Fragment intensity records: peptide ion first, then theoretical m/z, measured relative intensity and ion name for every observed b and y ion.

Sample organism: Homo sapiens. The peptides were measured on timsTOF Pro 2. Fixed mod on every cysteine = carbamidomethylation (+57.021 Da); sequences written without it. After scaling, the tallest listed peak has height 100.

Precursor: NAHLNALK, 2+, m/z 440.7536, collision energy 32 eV
260.197;25 = y2 | 323.146;12 = b3 | 436.230;68 = b4 |
550.273;68 = b5 | 558.361;100 = y5 | 621.310;90 = b6 |
695.420;69 = y6

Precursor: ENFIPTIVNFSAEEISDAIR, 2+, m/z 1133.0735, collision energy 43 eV
244.093;47 = b2 | 391.161;74 = b3 | 504.245;100 = b4 |
561.299;41 = y5 | 601.298;57 = b5 | 674.383;46 = y6 |
702.346;44 = b6 | 803.426;21 = y7 | 815.430;29 = b7 |
914.498;47 = b8 | 1003.505;45 = y9 | 1028.541;42 = b9 |
1090.537;38 = y10 | 1237.606;8 = y11 | 1351.649;62 = y12 |
1462.721;49 = b13

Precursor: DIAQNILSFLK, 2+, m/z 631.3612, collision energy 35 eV
229.118;74 = b2 | 300.155;75 = b3 | 407.265;37 = y3 |
494.297;69 = y4 | 607.381;71 = y5 | 655.341;25 = b6 |
720.465;78 = y6 | 768.425;59 = b7 | 834.508;100 = y7 |
962.567;79 = y8 | 1033.604;50 = y9

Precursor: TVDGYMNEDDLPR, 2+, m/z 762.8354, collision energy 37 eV
316.150;100 = b3 | 373.172;63 = b4 | 385.256;44 = y3 |
500.283;20 = y4 | 615.310;8 = y5 | 744.352;75 = y6 |
858.395;20 = y7 | 989.436;38 = y8 | 1209.521;19 = y10 |
1324.547;52 = y11 | 1423.616;40 = y12

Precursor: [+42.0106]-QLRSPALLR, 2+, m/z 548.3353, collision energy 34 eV
288.203;100 = y2 | 401.287;71 = y3 | 472.324;47 = y4 |
569.377;43 = y5 | 695.383;69 = b6 | 812.510;29 = y7 |
925.594;55 = y8

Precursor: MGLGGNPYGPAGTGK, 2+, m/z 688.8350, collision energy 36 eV
302.153;80 = b3 | 305.182;55 = y3 | 359.175;88 = b4 |
362.203;100 = y4 | 416.196;94 = b5 | 530.239;13 = b6 |
587.315;60 = y7 | 750.378;33 = y8 | 847.431;87 = y9 |
944.429;72 = b10 | 961.474;38 = y10 | 1018.495;47 = y11 |
1075.517;99 = y12 | 1188.601;42 = y13 | 1245.622;28 = y14

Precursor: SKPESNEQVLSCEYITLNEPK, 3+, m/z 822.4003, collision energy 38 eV
556.783;100 = b10^2 | 701.383;55 = y6 | 744.835;80 = b13^2 |
772.347;28 = b7 | 814.467;78 = y7 | 977.530;23 = y8 |
999.474;49 = b9 | 1112.558;11 = b10 | 1125.533;89 = y19^2 |
1199.590;45 = b11 | 1466.720;48 = y12

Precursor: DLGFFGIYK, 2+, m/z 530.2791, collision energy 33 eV
286.140;57 = b3 | 310.176;36 = y2 | 423.260;57 = y3 |
480.282;33 = y4 | 627.350;43 = y5 | 774.419;31 = y6 |
831.440;100 = y7

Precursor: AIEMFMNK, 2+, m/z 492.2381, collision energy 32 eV
261.156;77 = y2 | 392.196;95 = y3 | 539.265;76 = y4 |
670.305;24 = y5 | 799.348;100 = y6

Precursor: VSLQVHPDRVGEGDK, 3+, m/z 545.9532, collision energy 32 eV
319.161;27 = y3 | 380.701;35 = y7^2 | 428.250;32 = b4 |
438.215;30 = y8^2 | 448.204;29 = y4 | 486.741;42 = y9^2 |
555.270;100 = y10^2 | 604.294;24 = y6 | 604.805;78 = y11^2 |
664.378;10 = b6 | 668.834;21 = y12^2 | 725.376;32 = y13^2 |
745.373;24 = b14^2 | 760.395;4 = y7 | 768.892;49 = y14^2 |
875.422;30 = y8 | 876.457;27 = b8 | 972.474;81 = y9 |
1109.533;29 = y10 | 1208.602;4 = y11 | 1336.660;19 = y12